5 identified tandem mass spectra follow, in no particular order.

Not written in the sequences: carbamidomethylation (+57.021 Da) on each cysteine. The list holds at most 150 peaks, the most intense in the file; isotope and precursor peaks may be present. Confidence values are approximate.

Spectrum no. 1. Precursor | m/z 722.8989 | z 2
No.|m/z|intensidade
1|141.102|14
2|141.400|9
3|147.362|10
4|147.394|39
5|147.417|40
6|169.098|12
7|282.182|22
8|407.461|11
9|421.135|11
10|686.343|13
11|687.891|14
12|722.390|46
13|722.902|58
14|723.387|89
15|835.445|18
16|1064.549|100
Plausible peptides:
1. APLVTQSGRPAGYK: probable
Modifications: none; Intensity explained: 44%; Observed mass: 1443.783 Da; Order not fixed by the main ion series: A1-P2, T5-Q6, S7-K14
Labelled peaks: {"141.10": "a2", "169.10": "b2", "282.18": "b3", "722.90": "p++", "835.45": "y8", "1064.55": "y10"}

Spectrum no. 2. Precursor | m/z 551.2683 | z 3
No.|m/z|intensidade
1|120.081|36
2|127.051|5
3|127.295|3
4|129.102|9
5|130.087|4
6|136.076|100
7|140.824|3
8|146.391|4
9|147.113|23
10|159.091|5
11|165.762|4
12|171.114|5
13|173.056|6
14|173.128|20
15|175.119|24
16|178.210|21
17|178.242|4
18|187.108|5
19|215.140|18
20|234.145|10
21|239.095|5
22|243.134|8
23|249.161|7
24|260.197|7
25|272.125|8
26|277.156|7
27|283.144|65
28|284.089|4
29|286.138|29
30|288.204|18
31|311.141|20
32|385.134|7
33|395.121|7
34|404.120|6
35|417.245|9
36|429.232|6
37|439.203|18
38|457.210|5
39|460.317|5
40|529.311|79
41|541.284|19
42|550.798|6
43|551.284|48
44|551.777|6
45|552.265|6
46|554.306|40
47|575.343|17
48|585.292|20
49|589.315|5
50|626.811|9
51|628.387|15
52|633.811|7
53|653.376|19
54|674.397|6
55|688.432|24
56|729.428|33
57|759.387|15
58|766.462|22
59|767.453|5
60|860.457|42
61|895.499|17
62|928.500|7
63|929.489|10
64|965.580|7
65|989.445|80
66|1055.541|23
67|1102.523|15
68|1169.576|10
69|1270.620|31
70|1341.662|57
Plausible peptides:
1. YFATNCELVHELR: secure
Modifications: only the fixed ones; Intensity explained: 44%; Observed mass: 1650.783 Da; Order not fixed by the main ion series: Y1-F2
Labelled peaks: {"120.08": "imm F", "136.08": "imm Y", "175.12": "y1", "215.14": "internal EL-CO", "243.13": "internal EL", "283.14": "a2", "288.20": "y2", "311.14": "b2", "417.25": "y3", "554.31": "y4", "585.29": "y9++", "626.81": "y10-H2O++", "653.38": "y5", "766.46": "y6", "895.50": "y7", "1055.54": "y8", "1169.58": "y9", "1270.62": "y10", "1341.66": "y11"}

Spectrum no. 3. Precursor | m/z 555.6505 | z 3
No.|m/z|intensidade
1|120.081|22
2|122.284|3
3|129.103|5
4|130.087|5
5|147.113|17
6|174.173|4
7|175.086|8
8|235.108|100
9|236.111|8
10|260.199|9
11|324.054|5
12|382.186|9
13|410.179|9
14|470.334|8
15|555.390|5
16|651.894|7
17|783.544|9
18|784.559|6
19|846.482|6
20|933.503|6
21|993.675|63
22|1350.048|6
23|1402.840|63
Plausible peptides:
1. DFTGNHPLLLSPLLK: probable
Modifications: none; Intensity explained: 83%; Observed mass: 1663.930 Da; Order not fixed by the main ion series: D1-F2, T3-H6, P7-L8, L9-S11, P12-L13
Labelled peaks: {"120.08": "imm F", "129.10": "y1-H2O", "130.09": "y1-NH3", "147.11": "y1", "235.11": "a2", "236.11": "a2 13C", "260.20": "y2", "410.18": "internal TGNH", "470.33": "y4", "783.54": "y7", "993.68": "y9", "1402.84": "y13"}

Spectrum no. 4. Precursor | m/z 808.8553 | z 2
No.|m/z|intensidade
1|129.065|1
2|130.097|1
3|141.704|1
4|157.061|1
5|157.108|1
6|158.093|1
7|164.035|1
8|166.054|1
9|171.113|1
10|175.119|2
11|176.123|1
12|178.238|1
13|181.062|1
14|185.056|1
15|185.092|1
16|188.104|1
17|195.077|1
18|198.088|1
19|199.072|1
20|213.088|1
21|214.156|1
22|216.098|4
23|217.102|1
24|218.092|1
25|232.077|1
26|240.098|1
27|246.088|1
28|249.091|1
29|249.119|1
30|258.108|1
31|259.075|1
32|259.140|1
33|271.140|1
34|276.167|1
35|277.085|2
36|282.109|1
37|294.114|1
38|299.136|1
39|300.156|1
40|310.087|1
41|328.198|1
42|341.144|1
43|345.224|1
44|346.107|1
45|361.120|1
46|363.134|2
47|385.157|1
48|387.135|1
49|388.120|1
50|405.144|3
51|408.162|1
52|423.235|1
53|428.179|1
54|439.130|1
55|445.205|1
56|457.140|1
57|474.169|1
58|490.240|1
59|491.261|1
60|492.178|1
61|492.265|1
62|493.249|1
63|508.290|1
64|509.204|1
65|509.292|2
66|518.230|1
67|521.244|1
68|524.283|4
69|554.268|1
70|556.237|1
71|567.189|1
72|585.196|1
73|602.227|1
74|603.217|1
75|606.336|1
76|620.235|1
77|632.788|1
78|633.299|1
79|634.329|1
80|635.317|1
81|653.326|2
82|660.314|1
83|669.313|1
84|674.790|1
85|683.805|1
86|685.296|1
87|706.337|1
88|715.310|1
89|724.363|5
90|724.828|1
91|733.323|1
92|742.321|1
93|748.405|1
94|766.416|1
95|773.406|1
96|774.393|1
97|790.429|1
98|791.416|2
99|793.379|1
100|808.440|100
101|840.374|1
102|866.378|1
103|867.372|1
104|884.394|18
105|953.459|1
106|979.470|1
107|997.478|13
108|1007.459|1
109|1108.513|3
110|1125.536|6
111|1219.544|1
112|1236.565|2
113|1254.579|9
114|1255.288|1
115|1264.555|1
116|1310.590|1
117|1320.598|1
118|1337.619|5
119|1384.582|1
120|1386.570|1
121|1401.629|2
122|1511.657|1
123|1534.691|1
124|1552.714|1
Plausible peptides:
1. SQM(ox)EQICAETFTR: secure
Modifications: oxidation on M3; Intensity explained: 43%; Observed mass: 1615.696 Da; Order not fixed by the main ion series: S1-Q2
Labelled peaks: {"157.11": "y1-H2O", "158.09": "y1-NH3", "175.12": "y1", "176.12": "y1 13C", "188.10": "a2", "198.09": "b2-H2O", "199.07": "b2-NH3", "216.10": "b2", "217.10": "b2 13C", "232.08": "internal CA", "240.10": "internal EQ-H2O", "249.09": "internal M(ox)E-CO", "258.11": "internal EQ", "259.08": "internal M(ox)E-H2O", "259.14": "y2-NH3", "276.17": "y2", "277.09": "internal M(ox)E", "299.14": "b3-CH4SO", "346.11": "b3-NH3", "361.12": "internal CAE", "363.13": "b3", "387.14": "internal QM(ox)E-H2O", "405.14": "internal QM(ox)E", "423.24": "y3", "428.18": "b4-CH4SO", "474.17": "b4-H2O", "490.24": "y8-H2O++", "492.18": "b4", "518.23": "internal M(ox)EQI", "524.28": "y4", "554.27": "y9-H2O++", "556.24": "b5-CH4SO", "602.23": "b5-H2O", "620.24": "b5", "635.32": "y5-H2O", "653.33": "y5", "715.31": "b6-H2O", "724.36": "y6", "733.32": "b6", "866.38": "y7-H2O", "867.37": "y7-NH3", "884.39": "y7", "979.47": "y8-H2O", "997.48": "y8", "1108.51": "y9-NH3", "1125.54": "y9", "1236.57": "y10-H2O", "1254.58": "y10", "1337.62": "y11-CH4SO", "1384.58": "y11-NH3", "1511.66": "y12-H2O"}

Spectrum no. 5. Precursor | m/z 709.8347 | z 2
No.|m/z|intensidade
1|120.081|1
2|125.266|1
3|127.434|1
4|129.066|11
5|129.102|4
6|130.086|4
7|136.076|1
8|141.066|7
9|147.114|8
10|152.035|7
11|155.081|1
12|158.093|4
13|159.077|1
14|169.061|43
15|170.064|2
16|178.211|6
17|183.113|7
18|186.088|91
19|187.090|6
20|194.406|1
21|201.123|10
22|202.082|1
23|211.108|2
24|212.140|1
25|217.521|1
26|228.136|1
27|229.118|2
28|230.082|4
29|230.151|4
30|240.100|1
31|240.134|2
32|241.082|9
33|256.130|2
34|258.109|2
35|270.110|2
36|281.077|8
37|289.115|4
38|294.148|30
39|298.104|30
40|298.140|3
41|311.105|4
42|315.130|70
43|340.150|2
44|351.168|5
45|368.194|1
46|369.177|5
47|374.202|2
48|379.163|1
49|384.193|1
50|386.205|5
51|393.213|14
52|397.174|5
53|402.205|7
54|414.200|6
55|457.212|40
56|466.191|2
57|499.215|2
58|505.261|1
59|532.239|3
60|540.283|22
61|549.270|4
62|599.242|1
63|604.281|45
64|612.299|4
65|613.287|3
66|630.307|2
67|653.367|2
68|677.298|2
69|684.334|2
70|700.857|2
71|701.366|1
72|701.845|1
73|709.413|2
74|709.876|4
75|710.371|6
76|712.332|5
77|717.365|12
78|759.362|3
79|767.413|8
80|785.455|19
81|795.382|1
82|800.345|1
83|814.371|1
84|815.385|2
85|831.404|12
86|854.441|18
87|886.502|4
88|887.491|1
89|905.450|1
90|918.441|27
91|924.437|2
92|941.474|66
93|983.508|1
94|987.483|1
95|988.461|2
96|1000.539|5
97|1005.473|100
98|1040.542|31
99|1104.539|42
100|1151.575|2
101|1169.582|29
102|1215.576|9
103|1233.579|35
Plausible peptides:
1. GQEVSSNIFYM(ox)K: secure
Modifications: oxidation on M11; Intensity explained: 82%; Observed mass: 1417.655 Da; Order not fixed by the main ion series: G1-Q2
Labelled peaks: {"120.08": "imm F", "129.10": "y1-H2O", "130.09": "y1-NH3", "136.08": "imm Y", "147.11": "y1", "158.09": "a2", "169.06": "b2-NH3", "170.06": "b2-NH3 13C", "186.09": "b2", "187.09": "b2 13C", "201.12": "internal EV-CO", "202.08": "internal SN", "211.11": "internal EV-H2O", "228.14": "internal NI", "229.12": "internal EV", "230.15": "y2-CH4SO", "240.10": "internal QE-H2O", "258.11": "internal QE", "289.12": "internal SSN", "294.15": "y2", "298.10": "b3-NH3", "311.11": "internal YM(ox)", "315.13": "b3", "386.21": "a4", "393.21": "y3-CH4SO", "397.17": "b4-NH3", "414.20": "b4", "457.21": "y3", "540.28": "y4-CH4SO", "604.28": "y4", "653.37": "y5-CH4SO", "717.37": "y5", "767.41": "y6-CH4SO", "815.39": "b8", "831.40": "y6", "854.44": "y7-CH4SO", "918.44": "y7", "941.47": "y8-CH4SO", "1005.47": "y8", "1040.54": "y9-CH4SO", "1104.54": "y9", "1169.58": "y10-CH4SO", "1215.58": "y10-H2O", "1233.58": "y10"}

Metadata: Organisms in this study: Spodoptera frugiperda and Trichoplusia ni. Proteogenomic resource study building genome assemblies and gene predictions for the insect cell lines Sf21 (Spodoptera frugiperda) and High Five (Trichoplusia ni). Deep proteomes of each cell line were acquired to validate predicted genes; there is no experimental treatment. Digestion enzyme: trypsin. Fragment peaks have been charge-reduced to 1+ wherever their charge could be determined.